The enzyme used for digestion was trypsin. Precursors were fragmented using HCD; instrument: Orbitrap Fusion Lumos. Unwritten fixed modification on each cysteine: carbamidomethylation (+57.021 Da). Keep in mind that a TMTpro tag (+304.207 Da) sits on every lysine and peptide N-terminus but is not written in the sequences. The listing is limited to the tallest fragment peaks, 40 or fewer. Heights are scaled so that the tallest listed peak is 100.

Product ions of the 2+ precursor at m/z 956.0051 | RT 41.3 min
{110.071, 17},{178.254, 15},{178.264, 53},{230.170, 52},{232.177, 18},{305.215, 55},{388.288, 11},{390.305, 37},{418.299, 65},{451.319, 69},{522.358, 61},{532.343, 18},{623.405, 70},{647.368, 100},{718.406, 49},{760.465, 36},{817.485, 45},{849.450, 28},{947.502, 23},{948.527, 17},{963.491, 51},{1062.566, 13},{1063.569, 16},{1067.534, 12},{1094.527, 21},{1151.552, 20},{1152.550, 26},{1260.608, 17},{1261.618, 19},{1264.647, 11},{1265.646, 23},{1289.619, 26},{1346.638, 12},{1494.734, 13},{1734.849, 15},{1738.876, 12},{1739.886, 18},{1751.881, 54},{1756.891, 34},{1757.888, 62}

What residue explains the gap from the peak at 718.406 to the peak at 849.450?
The distance between the peaks is 131.044, which fits the residue mass of methionine (M), 131.040.

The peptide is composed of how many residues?
Its length is 12 residues.

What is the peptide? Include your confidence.
INDAMNMGHTAK, probability 99%

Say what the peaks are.
immonium H	110.07
tag ion	305.22
a1	390.31
b1	418.30
y1	451.32
y2	522.36
b2	532.34
y3	623.41
b3	647.37
b4	718.41
y4	760.47
y5	817.49
b5	849.45
prec-NH3^2	947.50
y6	948.53
b6	963.49
y7	1062.57
y7 iso1	1063.57
b7	1094.53
b8	1151.55
b8 iso1	1152.55
y9	1264.65

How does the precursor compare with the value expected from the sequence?
The computed m/z is 956.0072; the error is therefore -2.2 ppm.

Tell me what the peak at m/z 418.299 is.
mz=418.299; ion=b1; description=the first residue (I), charge 1+

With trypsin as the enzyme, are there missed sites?
Zero missed sites.